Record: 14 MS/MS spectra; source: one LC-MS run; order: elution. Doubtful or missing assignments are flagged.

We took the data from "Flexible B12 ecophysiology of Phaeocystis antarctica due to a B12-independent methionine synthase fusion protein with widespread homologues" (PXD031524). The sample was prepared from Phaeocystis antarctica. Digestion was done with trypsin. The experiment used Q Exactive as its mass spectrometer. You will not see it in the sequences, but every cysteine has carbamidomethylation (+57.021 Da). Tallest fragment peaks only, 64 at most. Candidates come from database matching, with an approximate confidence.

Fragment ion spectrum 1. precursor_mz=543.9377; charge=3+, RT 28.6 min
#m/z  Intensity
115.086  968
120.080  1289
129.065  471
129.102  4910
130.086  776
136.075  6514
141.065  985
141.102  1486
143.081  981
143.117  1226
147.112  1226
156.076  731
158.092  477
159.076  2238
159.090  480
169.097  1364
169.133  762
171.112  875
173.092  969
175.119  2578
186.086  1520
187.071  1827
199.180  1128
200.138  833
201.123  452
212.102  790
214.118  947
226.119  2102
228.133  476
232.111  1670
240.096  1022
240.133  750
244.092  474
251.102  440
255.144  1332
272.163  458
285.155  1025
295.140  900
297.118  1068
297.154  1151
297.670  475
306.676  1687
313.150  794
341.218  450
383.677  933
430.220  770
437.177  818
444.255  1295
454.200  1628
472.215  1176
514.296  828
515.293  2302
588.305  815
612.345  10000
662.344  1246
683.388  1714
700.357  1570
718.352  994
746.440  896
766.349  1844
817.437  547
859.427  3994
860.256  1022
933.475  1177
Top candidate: QQGASPQSYAPATAPR
Reliability: fairly high, 90%
Also possible: none
Calculated mass: 1628.7907 Da
Share of listed intensity explained: 57%
Bond coverage: 7 of 15
Residues whose order the peaks leave open: Q1-S5, P6-Q7, S8-Y9, T13-P15
Fragment annotation: y(1) (175.119); y(4) (444.255); y(5) (515.293); y(6) (612.345); y(6)++ (306.676); y(7) (683.388); y(9) (933.475); b(5) (472.215); y(1)-NH3 (158.092); y(2)-NH3 (255.144); y(4)-NH3++ (214.118); y(6)-H2O++ (297.670); b(2)-NH3 (240.096); b(3)-NH3 (297.118); b(5)-H2O (454.200); b(8)-H2O (766.349); int(GA) (129.065); int(AS-H2O) (141.065); int(AP-CO) (141.102); int(AS) (159.076); int(AP) (169.097); int(AT) (173.092); int(QG) (186.086); int(PQ) (226.119); int(APA) (240.133); int(SY) (251.102); int(SPQ-H2O) (295.140); int(SPQ) (313.150); immonium Y (136.075)

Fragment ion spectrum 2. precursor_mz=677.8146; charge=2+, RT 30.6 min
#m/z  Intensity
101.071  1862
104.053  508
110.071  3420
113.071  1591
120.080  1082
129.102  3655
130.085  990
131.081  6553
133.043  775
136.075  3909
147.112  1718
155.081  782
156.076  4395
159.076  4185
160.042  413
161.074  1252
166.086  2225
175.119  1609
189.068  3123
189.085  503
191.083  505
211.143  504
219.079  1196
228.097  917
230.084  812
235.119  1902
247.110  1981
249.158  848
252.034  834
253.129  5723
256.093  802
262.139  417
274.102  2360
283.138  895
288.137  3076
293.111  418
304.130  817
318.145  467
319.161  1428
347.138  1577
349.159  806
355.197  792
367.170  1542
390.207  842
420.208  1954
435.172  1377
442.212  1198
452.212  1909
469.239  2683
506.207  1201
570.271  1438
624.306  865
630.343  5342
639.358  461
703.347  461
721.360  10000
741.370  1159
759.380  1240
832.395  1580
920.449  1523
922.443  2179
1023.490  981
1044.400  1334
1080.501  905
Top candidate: GMVM(ox)AQPGSINPH
Reliability: high, 99%
Also possible: none
Calculated mass: 1353.6169 Da
Share of listed intensity explained: 46%
Bond coverage: 9 of 12
Residues whose order the peaks leave open: G1-M2, G8-I10
Fragment annotation: y(1) (156.076); y(2) (253.129); y(3) (367.170); y(6) (624.306); y(7) (721.360); y(9) (920.449); b(2) (189.068); b(3) (288.137); b(4) (435.172); b(5) (506.207); y(2)-H2O (235.119); y(3)-H2O (349.159); y(7)-H2O (703.347); y(8)-NH3 (832.395); b(5)-CH4SO (442.212); b(6)-CH4SO (570.271); a(2) (161.074); int(QPG) (283.138); int(VM(ox)A) (318.145); int(M(ox)AQ) (347.138); int(PGSI) (355.197); int(PGSIN) (469.239); immonium Q (101.071); immonium M (104.053); immonium H (110.071)

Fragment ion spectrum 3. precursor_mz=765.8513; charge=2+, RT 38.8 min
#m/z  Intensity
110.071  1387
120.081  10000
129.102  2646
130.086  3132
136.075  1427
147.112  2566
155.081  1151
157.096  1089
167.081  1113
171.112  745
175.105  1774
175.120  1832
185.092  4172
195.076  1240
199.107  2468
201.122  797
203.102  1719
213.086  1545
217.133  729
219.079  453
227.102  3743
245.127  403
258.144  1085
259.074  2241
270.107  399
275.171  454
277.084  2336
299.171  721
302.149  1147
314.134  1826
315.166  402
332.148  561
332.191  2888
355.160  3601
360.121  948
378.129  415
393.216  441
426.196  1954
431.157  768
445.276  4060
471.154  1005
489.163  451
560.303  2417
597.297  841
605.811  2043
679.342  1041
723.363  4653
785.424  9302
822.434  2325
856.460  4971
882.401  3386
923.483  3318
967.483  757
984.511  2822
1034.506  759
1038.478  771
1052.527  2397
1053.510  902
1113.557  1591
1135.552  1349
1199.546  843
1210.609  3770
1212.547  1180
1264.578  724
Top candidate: VAM(ox)SSGVPSMDAYAK isolated at M+1
Reliability: low, 55%
Also possible: none
Fragment annotation: y(1) (147.112); y(8) (882.401); y(10) (1038.478); y(12) (1212.547); b(2) (171.112); y(1)-H2O (129.102); y(1)-NH3 (130.086); y(2)-NH3 (201.122); immonium Y (136.075)

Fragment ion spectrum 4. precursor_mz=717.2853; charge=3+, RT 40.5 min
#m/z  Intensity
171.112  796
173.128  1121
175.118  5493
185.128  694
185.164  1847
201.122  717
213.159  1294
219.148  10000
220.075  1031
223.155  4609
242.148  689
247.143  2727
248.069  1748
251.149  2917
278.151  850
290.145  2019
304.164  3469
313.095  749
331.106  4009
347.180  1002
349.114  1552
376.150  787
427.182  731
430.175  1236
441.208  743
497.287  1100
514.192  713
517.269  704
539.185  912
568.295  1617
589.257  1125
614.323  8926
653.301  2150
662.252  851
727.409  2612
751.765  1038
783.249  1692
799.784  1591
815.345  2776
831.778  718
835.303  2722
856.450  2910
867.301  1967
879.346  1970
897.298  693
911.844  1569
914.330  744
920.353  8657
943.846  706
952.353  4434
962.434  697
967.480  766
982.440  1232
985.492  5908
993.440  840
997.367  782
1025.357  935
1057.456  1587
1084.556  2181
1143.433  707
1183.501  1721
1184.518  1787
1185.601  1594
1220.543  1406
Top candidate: FVGLACDEDNQPEM(ox)SEDR + a sodium ion in place of a proton (+21.982 Da) (site open)
Reliability: fairly high, 85%
Also possible: none
Fragment annotation: y(1) (175.118); y(2) (290.145); y(7) (879.346); y(12)++ (751.765); y(13)++ (831.778); y(14)++ (867.301); y(16)++ (952.353); b(2) (247.143); b(3) (304.164); b(10) (1143.433); y(5)-CH4SO (589.257); y(7)-CH4SO (815.345); y(9)-CH4SO (1057.456); y(13)-CH4SO++ (799.784); y(14)-CH4SO++ (835.303); y(16)-CH4SO++ (920.353); y(16)-NH3++ (943.846); a(2) (219.148); int(GLA) (242.148)

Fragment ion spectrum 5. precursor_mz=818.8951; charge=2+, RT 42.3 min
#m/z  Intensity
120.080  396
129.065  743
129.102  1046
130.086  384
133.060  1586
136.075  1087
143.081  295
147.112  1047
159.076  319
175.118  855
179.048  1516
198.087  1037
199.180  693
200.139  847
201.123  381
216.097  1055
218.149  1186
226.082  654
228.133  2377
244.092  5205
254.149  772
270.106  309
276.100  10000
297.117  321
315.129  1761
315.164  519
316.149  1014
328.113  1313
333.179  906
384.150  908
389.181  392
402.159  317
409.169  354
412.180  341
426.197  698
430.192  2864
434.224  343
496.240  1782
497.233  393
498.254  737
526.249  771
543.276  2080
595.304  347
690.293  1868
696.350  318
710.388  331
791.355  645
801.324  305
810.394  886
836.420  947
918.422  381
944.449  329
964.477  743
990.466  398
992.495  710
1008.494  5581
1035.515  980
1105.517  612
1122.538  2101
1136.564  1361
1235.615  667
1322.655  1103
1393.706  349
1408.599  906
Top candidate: N(deam)QASLNPTNTVYDAK
Reliability: medium, 70%
Also possible: NQ(deam)ASLNPTNTVYDAK [very low, 30%]
Fragment annotation (top candidate): y(1) (147.112); y(2) (218.149); y(3) (333.179); y(4) (496.240); y(5) (595.304); y(6) (696.350); y(7) (810.394); y(9) (1008.494); y(10) (1122.538); y(11) (1235.615); y(12) (1322.655); y(13) (1393.706); b(2) (244.092); b(3) (315.129); b(4) (402.159); y(1)-H2O (129.102); y(1)-NH3 (130.086); y(2)-H2O (200.139); y(2)-NH3 (201.123); y(3)-H2O (315.164); y(3)-NH3 (316.149); y(10)-NH3 (1105.517); b(2)-H2O (226.082); b(3)-H2O (297.117); b(4)-H2O (384.150); b(5)-H2O (497.233); a(2) (216.097); int(AS) (159.076); int(LN) (228.133); immonium Y (136.075)

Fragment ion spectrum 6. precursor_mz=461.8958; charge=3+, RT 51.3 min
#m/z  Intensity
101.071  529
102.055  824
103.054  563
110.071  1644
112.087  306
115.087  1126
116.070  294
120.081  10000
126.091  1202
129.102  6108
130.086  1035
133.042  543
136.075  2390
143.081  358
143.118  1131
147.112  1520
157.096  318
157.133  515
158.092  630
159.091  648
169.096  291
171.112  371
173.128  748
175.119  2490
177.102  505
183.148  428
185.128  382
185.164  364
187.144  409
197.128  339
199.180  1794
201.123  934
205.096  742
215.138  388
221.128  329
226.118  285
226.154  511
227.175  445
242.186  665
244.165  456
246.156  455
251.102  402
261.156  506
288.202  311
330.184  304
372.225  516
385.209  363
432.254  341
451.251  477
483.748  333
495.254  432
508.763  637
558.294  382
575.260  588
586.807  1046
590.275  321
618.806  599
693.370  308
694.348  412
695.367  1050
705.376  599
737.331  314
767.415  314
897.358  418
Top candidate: unidentified

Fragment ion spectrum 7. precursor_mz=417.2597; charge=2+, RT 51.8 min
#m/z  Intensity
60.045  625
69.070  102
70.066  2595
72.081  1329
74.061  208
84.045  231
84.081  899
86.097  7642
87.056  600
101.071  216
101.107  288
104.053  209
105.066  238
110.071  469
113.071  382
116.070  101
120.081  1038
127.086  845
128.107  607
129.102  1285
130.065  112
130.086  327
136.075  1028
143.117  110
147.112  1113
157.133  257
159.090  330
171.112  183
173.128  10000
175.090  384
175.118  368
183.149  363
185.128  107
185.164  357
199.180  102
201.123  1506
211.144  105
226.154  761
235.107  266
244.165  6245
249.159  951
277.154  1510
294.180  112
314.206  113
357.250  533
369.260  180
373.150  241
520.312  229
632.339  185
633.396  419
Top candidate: SLYLLPK
Reliability: fairly high, 85%
Also possible: none
Calculated mass: 832.5058 Da
Share of listed intensity explained: 79%
Bond coverage: 4 of 6
Residues whose order the peaks leave open: S1-L2, Y3-L4
Fragment annotation: y(1) (147.112); y(2) (244.165); y(3) (357.250); y(5) (633.396); b(2) (201.123); y(1)-H2O (129.102); y(1)-NH3 (130.086); y(2)-H2O (226.154); a(1) (60.045); a(2) (173.128); int(LP-CO) (183.149); int(LP) (211.144); int(LY-CO) (249.159); int(LY) (277.154); immonium P (70.066); immonium K-NH3 (84.081); immonium L/I (86.097); immonium K (101.107); immonium Y (136.075)

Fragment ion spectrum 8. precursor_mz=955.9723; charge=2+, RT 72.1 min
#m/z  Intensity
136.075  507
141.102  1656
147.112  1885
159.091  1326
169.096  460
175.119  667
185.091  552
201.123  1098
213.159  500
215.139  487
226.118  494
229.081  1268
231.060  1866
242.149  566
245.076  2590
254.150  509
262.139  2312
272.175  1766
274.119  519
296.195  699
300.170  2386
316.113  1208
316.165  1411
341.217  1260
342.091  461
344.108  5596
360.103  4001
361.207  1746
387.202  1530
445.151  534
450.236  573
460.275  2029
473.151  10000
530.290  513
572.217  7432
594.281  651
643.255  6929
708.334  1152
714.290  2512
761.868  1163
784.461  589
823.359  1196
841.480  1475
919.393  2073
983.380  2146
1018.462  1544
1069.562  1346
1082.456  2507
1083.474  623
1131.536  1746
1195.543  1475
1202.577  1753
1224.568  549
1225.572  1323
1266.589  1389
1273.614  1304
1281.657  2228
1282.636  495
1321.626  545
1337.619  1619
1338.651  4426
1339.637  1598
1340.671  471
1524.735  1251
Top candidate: IW(ox)AWGPDNNGPNIVVDK
Reliability: medium, 70%
Also possible: none
Fragment annotation: y(1) (147.112); y(2) (262.139); y(3) (361.207); y(4) (460.275); y(7) (784.461); y(8) (841.480); y(10) (1069.562); y(13) (1338.651); y(14) (1524.735); b(2) (316.165); b(3) (387.202); y(13)-NH3 (1321.626); immonium W (159.091)

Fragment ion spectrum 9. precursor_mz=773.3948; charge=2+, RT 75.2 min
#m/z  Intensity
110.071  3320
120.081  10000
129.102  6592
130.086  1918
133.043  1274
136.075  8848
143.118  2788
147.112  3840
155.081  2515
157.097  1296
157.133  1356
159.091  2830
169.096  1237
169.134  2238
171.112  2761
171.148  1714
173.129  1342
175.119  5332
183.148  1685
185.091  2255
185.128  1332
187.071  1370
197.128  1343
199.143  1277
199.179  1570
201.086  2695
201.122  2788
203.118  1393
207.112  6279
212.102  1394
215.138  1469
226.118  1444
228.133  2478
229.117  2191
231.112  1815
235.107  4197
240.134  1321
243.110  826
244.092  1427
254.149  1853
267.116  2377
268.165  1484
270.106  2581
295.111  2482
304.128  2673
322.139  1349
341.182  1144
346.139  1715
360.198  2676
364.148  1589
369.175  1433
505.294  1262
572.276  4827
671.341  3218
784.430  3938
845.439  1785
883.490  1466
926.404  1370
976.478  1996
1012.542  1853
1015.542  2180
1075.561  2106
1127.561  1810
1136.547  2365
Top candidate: SFSFVELNDGSTIK isolated at M+2
Reliability: medium, 75%
Also possible: none
Fragment annotation: y(1) (147.112); y(5) (505.294); y(9) (976.478); y(10) (1075.561); b(2) (235.107); b(3) (322.139); y(1)-H2O (129.102); y(1)-NH3 (130.086); b(3)-H2O (304.128); a(2) (207.112); immonium F (120.081)

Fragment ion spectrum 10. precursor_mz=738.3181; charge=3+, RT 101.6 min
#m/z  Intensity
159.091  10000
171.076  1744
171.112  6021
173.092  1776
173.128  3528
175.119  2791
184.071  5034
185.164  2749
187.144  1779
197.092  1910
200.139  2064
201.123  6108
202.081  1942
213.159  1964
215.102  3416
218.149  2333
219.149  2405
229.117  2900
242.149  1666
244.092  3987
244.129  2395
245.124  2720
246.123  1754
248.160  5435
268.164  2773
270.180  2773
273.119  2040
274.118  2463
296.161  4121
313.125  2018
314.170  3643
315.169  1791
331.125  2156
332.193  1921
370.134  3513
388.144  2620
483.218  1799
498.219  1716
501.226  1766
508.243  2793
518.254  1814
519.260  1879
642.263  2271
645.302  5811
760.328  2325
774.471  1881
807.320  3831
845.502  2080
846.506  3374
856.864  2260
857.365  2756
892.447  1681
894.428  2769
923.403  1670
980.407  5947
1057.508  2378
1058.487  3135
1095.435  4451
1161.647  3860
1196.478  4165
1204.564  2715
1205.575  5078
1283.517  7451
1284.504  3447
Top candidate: GSGADIVGSWSTDGYDHMESK(me)
Reliability: medium, 65%
Also possible: GSGADIVGSWSTDGYDHME(me)SK [very low, 15%]
Fragment annotation (top candidate): y(2) (248.160); y(4) (508.243); y(5) (645.302); y(6) (760.328); y(7) (923.403); y(8) (980.407); y(9) (1095.435); y(10) (1196.478); y(11) (1283.517); y(11)++ (642.263); y(14)++ (807.320); y(15)++ (856.864); b(3) (202.081); b(4) (273.119); b(5) (388.144); b(6) (501.226); b(3)-H2O (184.071); b(5)-H2O (370.134); b(6)-H2O (483.218); a(4) (245.124); int(GAD) (244.092); int(VGS) (244.129); int(IVG) (270.180); int(SGAD) (331.125); immonium W (159.091); y(15)++ 13C (857.365)

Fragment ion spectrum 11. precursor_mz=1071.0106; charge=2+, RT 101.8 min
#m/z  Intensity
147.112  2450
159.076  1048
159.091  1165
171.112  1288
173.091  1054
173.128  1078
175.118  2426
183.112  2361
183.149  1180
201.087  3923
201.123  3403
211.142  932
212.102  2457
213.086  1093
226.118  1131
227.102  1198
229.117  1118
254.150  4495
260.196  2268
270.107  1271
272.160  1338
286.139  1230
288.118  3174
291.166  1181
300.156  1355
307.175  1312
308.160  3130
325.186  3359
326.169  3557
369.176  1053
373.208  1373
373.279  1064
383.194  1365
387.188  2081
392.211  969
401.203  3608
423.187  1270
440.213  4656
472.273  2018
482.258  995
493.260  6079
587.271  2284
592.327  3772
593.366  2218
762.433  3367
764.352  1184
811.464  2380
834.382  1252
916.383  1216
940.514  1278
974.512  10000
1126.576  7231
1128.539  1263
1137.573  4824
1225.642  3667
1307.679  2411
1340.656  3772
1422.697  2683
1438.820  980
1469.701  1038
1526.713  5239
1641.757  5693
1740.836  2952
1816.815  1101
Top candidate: NPLDFMDGLYPDGIVTTSGK isolated at M+1
Reliability: low, 55%
Also possible: none
Fragment annotation: y(1) (147.112); y(3) (291.166); y(4) (392.211); y(5) (493.260); y(6) (592.327); y(8) (762.433); y(10) (974.512); y(11) (1137.573); y(13) (1307.679); y(14) (1422.697); b(2) (212.102); b(3) (325.186); b(4) (440.213); b(3)-H2O (307.175); b(3)-NH3 (308.160); b(4)-NH3 (423.187); int(PDG) (270.107); int(DGL) (286.139); int(PLD) (326.169); int(PDGI) (383.194); int(PDGIV) (482.258)

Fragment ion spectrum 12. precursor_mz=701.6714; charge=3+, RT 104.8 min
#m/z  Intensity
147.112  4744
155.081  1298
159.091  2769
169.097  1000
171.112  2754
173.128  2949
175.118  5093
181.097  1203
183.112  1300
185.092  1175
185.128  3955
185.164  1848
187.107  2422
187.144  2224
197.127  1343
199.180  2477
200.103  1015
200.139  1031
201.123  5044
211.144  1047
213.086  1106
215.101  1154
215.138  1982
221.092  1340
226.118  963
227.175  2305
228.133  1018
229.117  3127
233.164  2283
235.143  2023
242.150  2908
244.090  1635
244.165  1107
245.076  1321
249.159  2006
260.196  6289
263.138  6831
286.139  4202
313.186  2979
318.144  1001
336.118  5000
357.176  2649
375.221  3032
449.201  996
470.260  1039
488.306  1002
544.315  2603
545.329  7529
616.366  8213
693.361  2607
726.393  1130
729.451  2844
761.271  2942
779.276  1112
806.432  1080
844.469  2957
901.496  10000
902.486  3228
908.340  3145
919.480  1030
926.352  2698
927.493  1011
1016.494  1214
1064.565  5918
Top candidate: SGTAW(diox)DEFIYGDLAGLDLK
Reliability: medium, 80%
Also possible: none
Fragment annotation: y(1) (147.112); y(2) (260.196); y(3) (375.221); y(4) (488.306); y(5) (545.329); y(6) (616.366); y(7) (729.451); y(8) (844.469); y(9) (901.496); y(10) (1064.565); b(7) (779.276); b(8) (926.352); b(7)-H2O (761.271); b(8)-H2O (908.340); int(LAG) (242.150); int(GDL) (286.139); int(YGD) (336.118); int(GDLA) (357.176); int(IYGD) (449.201); immonium W (159.091)

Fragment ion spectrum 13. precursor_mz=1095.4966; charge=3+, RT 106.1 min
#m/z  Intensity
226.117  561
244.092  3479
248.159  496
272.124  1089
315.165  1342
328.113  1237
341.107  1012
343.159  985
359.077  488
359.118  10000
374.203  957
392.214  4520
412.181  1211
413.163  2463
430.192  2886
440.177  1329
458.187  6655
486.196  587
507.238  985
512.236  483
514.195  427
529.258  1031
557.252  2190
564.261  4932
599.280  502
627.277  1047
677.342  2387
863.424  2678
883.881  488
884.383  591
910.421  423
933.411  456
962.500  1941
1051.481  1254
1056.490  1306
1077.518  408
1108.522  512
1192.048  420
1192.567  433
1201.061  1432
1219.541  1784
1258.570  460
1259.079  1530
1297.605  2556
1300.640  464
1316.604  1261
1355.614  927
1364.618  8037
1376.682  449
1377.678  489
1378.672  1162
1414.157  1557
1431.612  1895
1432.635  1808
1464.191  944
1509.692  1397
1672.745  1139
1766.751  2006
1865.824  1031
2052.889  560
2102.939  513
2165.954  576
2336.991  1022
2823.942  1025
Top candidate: DAGDVVPDDWLW(ox)ARYPDGYDVWLGDGSTK
Reliability: medium, 70%
Also possible: none
Fragment annotation: y(2) (248.159); y(4) (392.214); y(5) (507.238); y(6) (564.261); y(7) (677.342); y(8) (863.424); y(9) (962.500); y(10) (1077.518); y(12) (1297.605); y(14) (1509.692); y(15) (1672.745); y(18)++ (1051.481); y(20)++ (1201.061); y(21)++ (1258.570); y(23)++ (1364.618); y(24)++ (1414.157); b(3) (244.092); b(4) (359.118); b(5) (458.187); b(6) (557.252); y(4)-H2O (374.203); y(20)-H2O++ (1192.048); y(23)-H2O++ (1355.614); b(4)-H2O (341.107); b(5)-H2O (440.177); a(5) (430.192); a(6) (529.258); int(GDV) (272.124); int(PDD) (328.113); int(AGDV) (343.159); int(PDDW) (514.195); int(PDDWL) (627.277)

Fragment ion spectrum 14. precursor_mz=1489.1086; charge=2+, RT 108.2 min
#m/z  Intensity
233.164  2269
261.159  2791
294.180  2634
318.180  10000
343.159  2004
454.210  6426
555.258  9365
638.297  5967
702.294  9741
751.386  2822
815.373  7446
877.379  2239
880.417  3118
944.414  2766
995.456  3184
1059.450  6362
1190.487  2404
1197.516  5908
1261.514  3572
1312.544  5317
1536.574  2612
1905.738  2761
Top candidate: IFGLGDQGGYGDNFCDAMDELM(ox)TCFK
Reliability: fairly high, 90%
Also possible: none
Calculated mass: 2976.2075 Da
Share of listed intensity explained: 92%
Bond coverage: 12 of 25
Residues whose order the peaks leave open: I1-F2, L4-F14, C15-D16, F25-K26
Fragment annotation: y(2) (294.180); y(3) (454.210); y(4) (555.258); y(5) (702.294); y(6) (815.373); y(7) (944.414); y(8) (1059.450); y(9) (1190.487); y(10) (1261.514); y(12) (1536.574); b(2) (261.159); b(3) (318.180); y(5)-CH4SO (638.297); y(7)-CH4SO (880.417); y(10)-CH4SO (1197.516); y(11)-CH4SO (1312.544); y(16)-CH4SO (1905.738); a(2) (233.164); int(GLGD) (343.159)